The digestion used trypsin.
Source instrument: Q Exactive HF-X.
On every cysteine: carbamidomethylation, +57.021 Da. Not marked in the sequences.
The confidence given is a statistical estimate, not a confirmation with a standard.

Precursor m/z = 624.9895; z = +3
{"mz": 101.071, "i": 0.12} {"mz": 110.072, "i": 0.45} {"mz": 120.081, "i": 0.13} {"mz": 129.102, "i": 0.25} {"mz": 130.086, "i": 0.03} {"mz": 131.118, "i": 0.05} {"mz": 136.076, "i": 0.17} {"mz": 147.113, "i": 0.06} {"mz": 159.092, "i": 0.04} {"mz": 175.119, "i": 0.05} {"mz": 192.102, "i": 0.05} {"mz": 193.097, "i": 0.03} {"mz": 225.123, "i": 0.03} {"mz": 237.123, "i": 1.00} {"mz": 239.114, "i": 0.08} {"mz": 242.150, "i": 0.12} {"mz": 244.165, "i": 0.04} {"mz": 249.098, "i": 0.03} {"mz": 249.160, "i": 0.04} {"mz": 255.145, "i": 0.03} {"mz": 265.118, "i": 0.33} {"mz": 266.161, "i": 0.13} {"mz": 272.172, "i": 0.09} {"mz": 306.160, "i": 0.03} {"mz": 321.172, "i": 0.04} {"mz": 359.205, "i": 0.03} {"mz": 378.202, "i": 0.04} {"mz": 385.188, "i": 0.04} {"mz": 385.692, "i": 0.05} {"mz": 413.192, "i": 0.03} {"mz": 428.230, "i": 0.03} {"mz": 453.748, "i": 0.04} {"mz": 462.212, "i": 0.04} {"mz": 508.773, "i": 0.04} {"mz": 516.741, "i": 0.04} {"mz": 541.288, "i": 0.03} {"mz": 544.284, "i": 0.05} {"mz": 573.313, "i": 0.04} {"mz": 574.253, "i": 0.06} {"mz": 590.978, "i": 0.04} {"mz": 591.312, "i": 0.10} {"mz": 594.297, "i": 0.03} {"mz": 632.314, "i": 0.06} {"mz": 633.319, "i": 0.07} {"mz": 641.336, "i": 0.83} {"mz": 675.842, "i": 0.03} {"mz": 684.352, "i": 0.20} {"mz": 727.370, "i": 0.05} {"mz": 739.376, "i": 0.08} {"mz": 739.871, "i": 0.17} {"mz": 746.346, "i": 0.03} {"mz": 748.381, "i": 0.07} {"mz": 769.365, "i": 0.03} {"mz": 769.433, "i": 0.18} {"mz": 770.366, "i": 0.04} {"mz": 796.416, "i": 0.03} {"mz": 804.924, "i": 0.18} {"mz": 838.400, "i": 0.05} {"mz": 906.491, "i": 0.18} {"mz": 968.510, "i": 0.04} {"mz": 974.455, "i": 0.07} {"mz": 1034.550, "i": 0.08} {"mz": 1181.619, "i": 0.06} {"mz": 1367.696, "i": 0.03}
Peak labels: y1 +R = 175.12 | y2 +P = 272.17 | y3 +S = 359.21 | y5 +GQ = 544.28 | y6 +P = 641.34 | y6^2 = 321.17 | y7 +K = 769.43 | y8 +H = 906.49 | y8^2 = 453.75 | y9 +Q = 1034.55 | y10 +F = 1181.62 | y10^2 = 591.31 | y11 +W = 1367.70 | y11^2 = 684.35 | y12^2 +Q = 748.38 | y13^2 +L = 804.92 | b2 +TY = 265.12 | b3 +L = 378.20 | y2-17 = 255.15 | y9-18^2 = 508.77 | y11-17^2 = 675.84 | y12-18^2 = 739.38 | y12-17^2 = 739.87 | y13-17^2 = 796.42 | a2 = 237.12 | internal-LQ = 242.15 | internal-HK = 266.16 | internal-FQH = 413.19 | internal-LQW = 428.23 | internal-QWF = 462.21 | internal-FQHK = 541.29 | imm Q = 101.07 | imm H = 110.07 | imm F = 120.08 | imm Y = 136.08 | imm W = 159.09
Match: TYLQWFQHKPGQSPR, probability 99%
Modifications: none; Calculated monoisotopic mass: 1871.9431 Da; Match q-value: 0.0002